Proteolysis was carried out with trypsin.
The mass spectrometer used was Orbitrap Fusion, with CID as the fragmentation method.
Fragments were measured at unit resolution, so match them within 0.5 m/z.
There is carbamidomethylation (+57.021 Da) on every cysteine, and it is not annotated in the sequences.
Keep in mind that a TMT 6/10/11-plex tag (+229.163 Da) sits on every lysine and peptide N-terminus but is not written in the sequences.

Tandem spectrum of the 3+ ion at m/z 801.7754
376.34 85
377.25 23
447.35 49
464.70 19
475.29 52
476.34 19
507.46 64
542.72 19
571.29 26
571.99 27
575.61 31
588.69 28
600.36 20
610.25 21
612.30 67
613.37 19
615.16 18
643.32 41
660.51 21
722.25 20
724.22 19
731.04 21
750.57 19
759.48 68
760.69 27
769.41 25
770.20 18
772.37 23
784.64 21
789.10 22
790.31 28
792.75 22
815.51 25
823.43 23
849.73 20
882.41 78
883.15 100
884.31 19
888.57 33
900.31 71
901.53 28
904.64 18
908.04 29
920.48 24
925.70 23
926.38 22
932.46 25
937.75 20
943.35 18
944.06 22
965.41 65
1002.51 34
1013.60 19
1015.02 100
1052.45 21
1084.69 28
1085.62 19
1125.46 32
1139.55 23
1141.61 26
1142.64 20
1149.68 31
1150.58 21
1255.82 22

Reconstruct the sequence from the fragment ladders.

Given a precursor m/z of 801.7754 and a charge of 3+, the neutral mass equals 2402.304 Da.

y ions in order from the C-terminus, measured from water plus a proton (19.018):
y1 376.34: +357.32 = K(+229.16)
y2 475.29: +98.95 = V
y3 612.30: +137.01 = H
y4 759.48: +147.18 = F
y5 888.57: +129.09 = E
y6 1002.51: +113.94 = N
y7 1149.68: +147.17 = F
Between the last y ion and the whole peptide (MH+): 1253.63 = a gap that this step does not resolve

b ladder from the N-terminus, baseline proton = 1.007:
b? 643.32: +642.31 = a gap that this step does not resolve
b? 772.37: +129.05 = E
b? 900.31: +127.94 = Q
b? 1013.60: +113.29 = L/I
b? 1084.69: +71.09 = A
b? 1141.61: +56.92 = G

Joining the ladders at b 1141.61 and y 1149.68: 113.03 = L/I

These singly charged ions give only part of the sequence: <642.31>EQLAGLFNEFHVK. L is written for L/I.

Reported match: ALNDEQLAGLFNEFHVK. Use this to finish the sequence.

Gap 642.31 -> [TMT6plex]-ALND (642.354)
Total: 2402.300 Da calculated, 2402.304 Da from the precursor.

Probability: 99%
Assigned peaks: 1015.02 b(16)++; 376.34 y(1)+; 882.41 b(6)-H2O+; 900.31 b(6)+; 759.48 y(4)+; 612.30 y(3)+; 965.41 b(15)++; 475.29 y(2)+; 643.32 b(4)+; 1002.51 y(6)+; 888.57 y(5)+; 575.61 y(7)++; 1149.68 y(7)+; 1084.69 b(8)+; 571.29 b(9)++; 1141.61 b(9)+; 377.25 y(1)+ isotope; 772.37 b(5)+; 1052.45 y(16)++; 1150.58 y(7)+ isotope; 660.51 y(9)++; 1142.64 b(9)+ isotope; 613.37 y(3)+ isotope; 1013.60 b(7)+; 476.34 y(2)+ isotope; 542.72 b(8)++; 1085.62 b(8)+ isotope